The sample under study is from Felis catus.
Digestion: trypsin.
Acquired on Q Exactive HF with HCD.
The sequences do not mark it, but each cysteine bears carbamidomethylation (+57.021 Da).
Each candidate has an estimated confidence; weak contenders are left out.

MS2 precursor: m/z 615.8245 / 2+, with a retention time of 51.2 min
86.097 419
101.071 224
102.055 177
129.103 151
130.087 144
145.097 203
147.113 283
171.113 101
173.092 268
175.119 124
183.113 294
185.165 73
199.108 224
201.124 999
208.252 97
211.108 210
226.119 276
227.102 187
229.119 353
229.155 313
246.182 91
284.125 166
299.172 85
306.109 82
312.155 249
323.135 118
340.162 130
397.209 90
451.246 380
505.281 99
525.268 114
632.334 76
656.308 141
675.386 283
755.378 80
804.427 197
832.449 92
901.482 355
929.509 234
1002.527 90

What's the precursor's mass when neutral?
1229.634 Da. Working: subtract the proton mass 1.00728 from the m/z, then multiply by 2.

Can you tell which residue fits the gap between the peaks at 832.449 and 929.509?
The residue matching the gap of 97.060 is proline (P), residue mass 97.053.

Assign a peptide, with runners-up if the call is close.
#1 TAEPSLQSLER | 99%

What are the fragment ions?
- immonium L/I, 86.097
- immonium Q, 101.071
- immonium E, 102.055
- a2, 145.097
- b2, 173.092
- y1, 175.119
- b3-H2O, 284.125
- y5, 632.334
- y7, 832.449
- y8, 929.509

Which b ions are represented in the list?
b2.

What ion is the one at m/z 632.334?
m/z 632.334 = y5; the last 5 residues (QSLER), charge 1+.